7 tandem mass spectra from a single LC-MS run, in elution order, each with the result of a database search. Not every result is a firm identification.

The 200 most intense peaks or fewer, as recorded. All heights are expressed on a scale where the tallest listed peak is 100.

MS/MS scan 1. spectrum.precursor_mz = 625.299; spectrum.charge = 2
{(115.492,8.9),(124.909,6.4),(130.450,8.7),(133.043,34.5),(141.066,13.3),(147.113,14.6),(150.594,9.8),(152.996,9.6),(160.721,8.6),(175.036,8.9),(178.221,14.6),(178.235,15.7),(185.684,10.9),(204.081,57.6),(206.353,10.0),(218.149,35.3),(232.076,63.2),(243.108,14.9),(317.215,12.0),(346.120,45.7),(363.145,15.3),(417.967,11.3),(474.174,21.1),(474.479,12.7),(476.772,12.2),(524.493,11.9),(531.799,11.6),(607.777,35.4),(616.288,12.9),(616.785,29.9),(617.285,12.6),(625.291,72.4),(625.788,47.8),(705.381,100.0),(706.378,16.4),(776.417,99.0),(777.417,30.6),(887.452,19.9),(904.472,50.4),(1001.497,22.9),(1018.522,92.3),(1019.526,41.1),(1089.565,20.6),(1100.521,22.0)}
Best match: C(cam)ANQASETAVAK
Chance of being right: 0.99
Molecular formula: C49H84N16O20S | Backbone bonds with an ion: 8 of 11 | Neutral mass: 1248.583 Da | Order not shown by the fragments: S6-A9
Peak annotations: 133.043 -> a1, 147.113 -> y1, 204.081 -> a2, 218.149 -> y2, 232.076 -> b2, 243.108 -> internal-NQ, 317.215 -> y3, 346.120 -> b3, 474.174 -> b4, 616.288 -> prec-H2O²⁺, 616.785 -> prec-NH3²⁺, 617.285 -> prec-NH3²⁺ iso1, 705.381 -> y7, 706.378 -> y7 iso1, 776.417 -> y8, 777.417 -> y8 iso1, 887.452 -> y9-NH3, 904.472 -> y9, 1001.497 -> y10-NH3, 1018.522 -> y10, 1019.526 -> y10 iso1, 1089.565 -> y11

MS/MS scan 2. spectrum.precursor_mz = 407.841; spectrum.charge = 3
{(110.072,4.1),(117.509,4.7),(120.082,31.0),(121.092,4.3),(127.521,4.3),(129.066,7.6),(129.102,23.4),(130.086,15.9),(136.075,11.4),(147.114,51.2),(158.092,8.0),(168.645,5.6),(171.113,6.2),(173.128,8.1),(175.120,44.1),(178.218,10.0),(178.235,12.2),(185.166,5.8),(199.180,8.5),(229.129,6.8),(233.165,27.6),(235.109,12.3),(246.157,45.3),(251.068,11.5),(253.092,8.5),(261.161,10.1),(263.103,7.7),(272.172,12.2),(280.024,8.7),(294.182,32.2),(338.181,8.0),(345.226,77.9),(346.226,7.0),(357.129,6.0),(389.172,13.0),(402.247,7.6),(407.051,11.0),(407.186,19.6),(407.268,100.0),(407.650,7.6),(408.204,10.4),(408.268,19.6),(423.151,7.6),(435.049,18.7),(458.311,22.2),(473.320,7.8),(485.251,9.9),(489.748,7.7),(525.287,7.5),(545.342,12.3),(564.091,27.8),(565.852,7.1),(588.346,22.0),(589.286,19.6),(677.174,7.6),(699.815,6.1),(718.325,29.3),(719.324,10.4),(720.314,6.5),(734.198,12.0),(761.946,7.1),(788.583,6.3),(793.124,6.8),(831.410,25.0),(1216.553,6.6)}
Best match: DHEELSLVAR with an iron(III) ion in place of three protons (+52.911 Da); the site is not settled
Chance of being right: 0.90
Neutral mass: 1220.501 Da
Peak annotations: 110.072 -> Imm-H, 158.092 -> y1-NH3, 175.120 -> y1, 229.129 -> y2-NH3, 246.157 -> y2, 253.092 -> b2, 345.226 -> y3, 346.226 -> y3 iso1, 435.049 -> b3, 458.311 -> y4, 545.342 -> y5, 564.091 -> b4, 677.174 -> b5

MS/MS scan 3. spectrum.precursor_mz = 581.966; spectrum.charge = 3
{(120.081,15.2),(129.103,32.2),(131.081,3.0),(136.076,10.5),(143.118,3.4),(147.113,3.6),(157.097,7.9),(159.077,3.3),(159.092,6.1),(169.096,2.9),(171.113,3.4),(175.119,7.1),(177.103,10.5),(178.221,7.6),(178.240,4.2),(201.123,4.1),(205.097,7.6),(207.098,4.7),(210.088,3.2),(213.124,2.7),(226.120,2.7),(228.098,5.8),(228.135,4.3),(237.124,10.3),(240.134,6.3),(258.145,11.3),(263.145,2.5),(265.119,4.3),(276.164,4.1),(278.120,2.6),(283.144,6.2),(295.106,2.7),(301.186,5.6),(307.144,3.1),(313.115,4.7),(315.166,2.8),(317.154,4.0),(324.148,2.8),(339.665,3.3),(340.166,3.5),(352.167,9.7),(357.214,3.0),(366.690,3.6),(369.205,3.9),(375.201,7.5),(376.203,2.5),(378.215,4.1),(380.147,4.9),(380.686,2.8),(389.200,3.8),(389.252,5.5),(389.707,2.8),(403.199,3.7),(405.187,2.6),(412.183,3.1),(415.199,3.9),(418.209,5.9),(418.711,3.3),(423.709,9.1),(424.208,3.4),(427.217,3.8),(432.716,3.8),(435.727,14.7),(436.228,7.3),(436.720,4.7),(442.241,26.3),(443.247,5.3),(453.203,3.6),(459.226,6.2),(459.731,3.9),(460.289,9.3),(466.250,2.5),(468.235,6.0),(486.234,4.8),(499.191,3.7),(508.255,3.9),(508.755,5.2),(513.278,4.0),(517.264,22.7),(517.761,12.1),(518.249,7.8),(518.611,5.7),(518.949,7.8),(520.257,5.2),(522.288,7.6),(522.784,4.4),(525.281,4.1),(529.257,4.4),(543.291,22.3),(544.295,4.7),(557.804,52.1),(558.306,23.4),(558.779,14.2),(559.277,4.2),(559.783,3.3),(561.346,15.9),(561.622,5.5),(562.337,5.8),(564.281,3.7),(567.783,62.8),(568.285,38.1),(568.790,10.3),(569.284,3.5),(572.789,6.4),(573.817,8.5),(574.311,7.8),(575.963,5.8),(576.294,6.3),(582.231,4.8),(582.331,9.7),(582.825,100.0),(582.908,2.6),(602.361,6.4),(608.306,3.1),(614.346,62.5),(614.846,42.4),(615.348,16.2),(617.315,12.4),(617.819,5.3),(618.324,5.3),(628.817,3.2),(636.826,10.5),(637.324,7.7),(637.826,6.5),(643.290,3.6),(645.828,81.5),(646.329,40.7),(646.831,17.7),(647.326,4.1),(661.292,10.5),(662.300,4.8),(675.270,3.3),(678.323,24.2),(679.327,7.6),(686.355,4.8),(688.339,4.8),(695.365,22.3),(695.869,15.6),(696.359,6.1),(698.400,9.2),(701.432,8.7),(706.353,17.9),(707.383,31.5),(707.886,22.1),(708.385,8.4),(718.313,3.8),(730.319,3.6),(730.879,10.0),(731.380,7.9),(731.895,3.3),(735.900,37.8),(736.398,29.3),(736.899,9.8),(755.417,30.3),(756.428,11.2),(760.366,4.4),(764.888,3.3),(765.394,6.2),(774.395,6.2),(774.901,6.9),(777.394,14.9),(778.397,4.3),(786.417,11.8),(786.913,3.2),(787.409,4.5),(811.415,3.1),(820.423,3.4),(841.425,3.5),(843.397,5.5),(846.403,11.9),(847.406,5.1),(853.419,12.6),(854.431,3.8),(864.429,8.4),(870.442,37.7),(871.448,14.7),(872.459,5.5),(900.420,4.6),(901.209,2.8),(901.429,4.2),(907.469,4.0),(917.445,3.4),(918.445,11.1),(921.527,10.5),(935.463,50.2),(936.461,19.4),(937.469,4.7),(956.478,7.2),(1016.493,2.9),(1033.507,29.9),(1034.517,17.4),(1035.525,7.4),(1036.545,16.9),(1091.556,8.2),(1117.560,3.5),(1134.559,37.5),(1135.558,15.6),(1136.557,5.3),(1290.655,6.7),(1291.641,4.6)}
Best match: DGTGWIATRPASEQVR
Chance of being right: 0.90
Molecular formula: C74H118N24O25 | Backbone bonds with an ion: 7 of 15 | Neutral mass: 1742.876 Da | Order not shown by the fragments: D1-T3, T8-R9, P10-V15
Peak annotations: 159.092 -> Imm-W, 175.119 -> y1, 313.115 -> b4-H2O, 499.191 -> b5-H2O, 513.278 -> y4-H2O, 522.288 -> y9²⁺, 557.804 -> y10²⁺, 558.306 -> y10²⁺ iso1, 575.963 -> prec-H2O³⁺, 576.294 -> prec-H2O³⁺ iso1, 614.346 -> y11²⁺, 614.846 -> y11²⁺ iso1, 615.348 -> y11²⁺ iso2, 707.383 -> y12²⁺, 707.886 -> y12²⁺ iso1, 708.385 -> y12²⁺ iso2, 735.900 -> y13²⁺, 736.398 -> y13²⁺ iso1, 736.899 -> y13²⁺ iso2, 786.417 -> y7

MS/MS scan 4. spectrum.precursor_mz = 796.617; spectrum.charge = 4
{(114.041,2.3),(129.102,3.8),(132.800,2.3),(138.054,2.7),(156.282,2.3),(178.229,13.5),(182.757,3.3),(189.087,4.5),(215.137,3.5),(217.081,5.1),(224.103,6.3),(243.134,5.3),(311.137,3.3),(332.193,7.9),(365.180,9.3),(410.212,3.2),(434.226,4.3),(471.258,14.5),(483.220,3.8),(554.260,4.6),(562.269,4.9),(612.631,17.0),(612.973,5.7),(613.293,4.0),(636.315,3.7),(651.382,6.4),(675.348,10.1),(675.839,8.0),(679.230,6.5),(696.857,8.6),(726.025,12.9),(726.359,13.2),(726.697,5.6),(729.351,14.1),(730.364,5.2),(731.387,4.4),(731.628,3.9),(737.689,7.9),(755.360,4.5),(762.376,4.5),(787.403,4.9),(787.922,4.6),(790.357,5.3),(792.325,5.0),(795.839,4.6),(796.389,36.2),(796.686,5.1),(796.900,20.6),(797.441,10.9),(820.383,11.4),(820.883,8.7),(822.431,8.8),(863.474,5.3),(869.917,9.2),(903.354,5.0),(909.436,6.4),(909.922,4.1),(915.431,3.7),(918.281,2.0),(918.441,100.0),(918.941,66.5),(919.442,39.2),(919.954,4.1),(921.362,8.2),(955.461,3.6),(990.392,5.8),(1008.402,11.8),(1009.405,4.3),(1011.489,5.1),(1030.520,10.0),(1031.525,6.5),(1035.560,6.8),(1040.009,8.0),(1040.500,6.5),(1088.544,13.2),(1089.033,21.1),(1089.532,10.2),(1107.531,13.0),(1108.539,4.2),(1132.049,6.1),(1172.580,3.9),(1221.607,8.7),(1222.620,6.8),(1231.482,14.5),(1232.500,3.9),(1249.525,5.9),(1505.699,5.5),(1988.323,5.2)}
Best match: SEGSSC(cam)ALESPGSVPVGIC(cam)HGSLGEPQGN(deam)QGK
Chance of being right: 0.75
Other candidates: SEGSSC(cam)ALESPGSVPVGIC(cam)HGSLGEPQ(deam)GNQGK (0.10); another sequence or form (0.15)
Neutral mass: 3182.439 Da
Peak annotations under the best match: 129.102 -> y1-H2O, 189.087 -> a2, 217.081 -> b2, 243.134 -> internal-LE, 332.193 -> y3, 365.180 -> y7²⁺, 612.631 -> y18³⁺, 679.230 -> b7, 726.025 -> y22³⁺, 726.359 -> y22³⁺ iso1, 726.697 -> y22³⁺ iso2, 729.351 -> y7, 792.325 -> b8, 820.383 -> y16²⁺, 820.883 -> y16²⁺ iso1, 869.917 -> y17²⁺, 903.354 -> b9-H2O, 909.436 -> y18-H2O²⁺, 909.922 -> y18-NH3²⁺, 915.431 -> y9, 918.441 -> y18²⁺, 918.941 -> y18²⁺ iso1, 919.442 -> y18²⁺ iso2, 921.362 -> b9, 990.392 -> b10-H2O, 1008.402 -> b10, 1009.405 -> b10 iso1, 1011.489 -> y20²⁺, 1040.009 -> y21²⁺, 1088.544 -> y22²⁺, 1132.049 -> y23²⁺, 1172.580 -> y12, 1231.482 -> b13-H2O, 1249.525 -> b13

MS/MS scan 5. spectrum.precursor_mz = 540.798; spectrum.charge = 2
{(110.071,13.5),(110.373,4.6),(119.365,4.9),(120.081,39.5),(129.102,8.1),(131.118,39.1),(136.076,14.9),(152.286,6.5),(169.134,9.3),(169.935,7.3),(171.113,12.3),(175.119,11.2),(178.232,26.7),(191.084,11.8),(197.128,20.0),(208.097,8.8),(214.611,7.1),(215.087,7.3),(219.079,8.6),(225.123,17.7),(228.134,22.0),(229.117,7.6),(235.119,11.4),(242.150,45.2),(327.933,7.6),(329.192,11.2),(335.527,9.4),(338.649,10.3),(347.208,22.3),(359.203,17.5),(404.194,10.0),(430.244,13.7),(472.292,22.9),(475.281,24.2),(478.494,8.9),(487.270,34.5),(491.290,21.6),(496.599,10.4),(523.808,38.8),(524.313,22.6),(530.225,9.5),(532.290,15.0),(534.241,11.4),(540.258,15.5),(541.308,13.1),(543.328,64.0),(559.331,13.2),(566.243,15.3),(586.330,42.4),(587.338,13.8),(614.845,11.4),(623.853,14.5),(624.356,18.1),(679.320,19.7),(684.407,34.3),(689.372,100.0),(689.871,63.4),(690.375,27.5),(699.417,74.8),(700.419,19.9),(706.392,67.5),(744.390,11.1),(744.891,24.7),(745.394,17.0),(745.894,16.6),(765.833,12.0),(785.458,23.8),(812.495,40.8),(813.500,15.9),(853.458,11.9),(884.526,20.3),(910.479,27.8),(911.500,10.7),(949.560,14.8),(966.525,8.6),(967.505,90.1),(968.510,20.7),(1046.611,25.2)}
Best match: IGGFYALSPR
Chance of being right: 0.99
Molecular formula: C51H77N13O13 | Backbone bonds with an ion: 8 of 9 | Neutral mass: 1079.581 Da | Order not shown by the fragments: S8-P9
Peak annotations: 120.081 -> Imm-F, 136.076 -> Imm-Y, 171.113 -> b2, 175.119 -> y1, 228.134 -> b3, 359.203 -> y3, 472.292 -> y4, 532.290 -> prec-NH3²⁺, 543.328 -> y5, 689.372 -> y6-NH3, 690.375 -> y6-NH3 iso1, 706.392 -> y6, 853.458 -> y7, 910.479 -> y8, 967.505 -> y9, 968.510 -> y9 iso1

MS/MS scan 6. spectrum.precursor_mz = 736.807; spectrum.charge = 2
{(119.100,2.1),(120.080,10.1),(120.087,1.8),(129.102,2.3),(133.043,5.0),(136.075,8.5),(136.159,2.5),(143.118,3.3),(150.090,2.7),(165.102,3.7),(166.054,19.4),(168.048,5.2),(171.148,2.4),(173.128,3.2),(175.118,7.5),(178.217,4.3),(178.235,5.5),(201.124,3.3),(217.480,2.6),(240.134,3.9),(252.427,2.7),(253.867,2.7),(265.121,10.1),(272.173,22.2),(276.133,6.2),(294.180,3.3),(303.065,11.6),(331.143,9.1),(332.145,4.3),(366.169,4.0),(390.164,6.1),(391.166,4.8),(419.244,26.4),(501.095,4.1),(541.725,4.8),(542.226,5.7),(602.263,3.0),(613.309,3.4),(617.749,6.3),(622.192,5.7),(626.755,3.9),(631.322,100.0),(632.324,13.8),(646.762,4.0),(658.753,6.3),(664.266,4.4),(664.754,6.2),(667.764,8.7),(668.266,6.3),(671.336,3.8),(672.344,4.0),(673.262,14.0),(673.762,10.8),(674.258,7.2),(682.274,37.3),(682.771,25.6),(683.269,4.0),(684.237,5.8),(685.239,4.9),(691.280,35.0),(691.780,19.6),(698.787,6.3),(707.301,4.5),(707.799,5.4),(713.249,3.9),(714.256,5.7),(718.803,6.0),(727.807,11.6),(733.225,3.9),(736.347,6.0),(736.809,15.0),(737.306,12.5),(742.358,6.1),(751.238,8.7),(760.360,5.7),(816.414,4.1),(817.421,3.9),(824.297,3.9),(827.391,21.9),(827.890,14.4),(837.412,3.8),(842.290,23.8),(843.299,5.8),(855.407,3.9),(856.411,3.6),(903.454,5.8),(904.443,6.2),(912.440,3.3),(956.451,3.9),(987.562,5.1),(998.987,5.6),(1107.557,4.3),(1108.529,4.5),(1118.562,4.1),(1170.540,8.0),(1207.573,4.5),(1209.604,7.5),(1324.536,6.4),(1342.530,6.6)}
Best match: FQDGVLEPDFPR and an iron(III) ion in place of three protons (+52.911 Da), position not fixed by the fragments
Chance of being right: 0.90
Neutral mass: 1471.599 Da
Peak annotations: 120.080 -> Imm-F, 175.118 -> y1, 272.173 -> y2, 276.133 -> b2, 419.244 -> y3, 501.095 -> b4, 613.309 -> y5-H2O, 631.322 -> y5, 632.324 -> y5 iso1, 713.249 -> b6, 727.807 -> prec-H2O²⁺, 736.809 -> prec²⁺, 737.306 -> prec²⁺ iso1, 742.358 -> y6-H2O, 760.360 -> y6, 824.297 -> b7-H2O, 842.290 -> b7, 843.299 -> b7 iso1

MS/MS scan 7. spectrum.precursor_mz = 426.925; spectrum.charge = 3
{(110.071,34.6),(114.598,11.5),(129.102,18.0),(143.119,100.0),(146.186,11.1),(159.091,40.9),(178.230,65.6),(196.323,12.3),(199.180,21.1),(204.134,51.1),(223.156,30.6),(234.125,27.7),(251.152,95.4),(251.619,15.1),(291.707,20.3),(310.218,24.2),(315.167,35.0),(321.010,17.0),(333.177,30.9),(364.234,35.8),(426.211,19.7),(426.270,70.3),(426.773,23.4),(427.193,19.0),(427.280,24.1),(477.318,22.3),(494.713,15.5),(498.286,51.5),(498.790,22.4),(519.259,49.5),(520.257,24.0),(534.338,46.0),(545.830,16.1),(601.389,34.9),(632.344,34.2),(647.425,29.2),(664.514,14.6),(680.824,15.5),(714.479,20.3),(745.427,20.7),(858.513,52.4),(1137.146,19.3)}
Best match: GLLHLLLWEGK
Chance of being right: 0.99
Molecular formula: C62H99N15O14 | Backbone bonds with an ion: 7 of 10 | Neutral mass: 1277.753 Da | Order not shown by the fragments: G1-L3, G10-K11
Peak annotations: 110.071 -> Imm-H, 129.102 -> y1-H2O, 143.119 -> a2, 159.091 -> Imm-W, 204.134 -> y2, 223.156 -> internal-LH-CO, 251.152 -> internal-LH, 251.619 -> y4-NH3²⁺, 315.167 -> y3-H2O, 333.177 -> y3, 364.234 -> internal-LLH, 477.318 -> internal-LLHL, 498.286 -> y8²⁺, 498.790 -> y8²⁺ iso1, 519.259 -> y4, 534.338 -> b5, 545.830 -> y9-H2O²⁺, 632.344 -> y5, 647.425 -> b6, 745.427 -> y6, 858.513 -> y7

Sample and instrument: Protein cleavage by trypsin. Fragmentation by HCD; spectra measured on Orbitrap Fusion Lumos.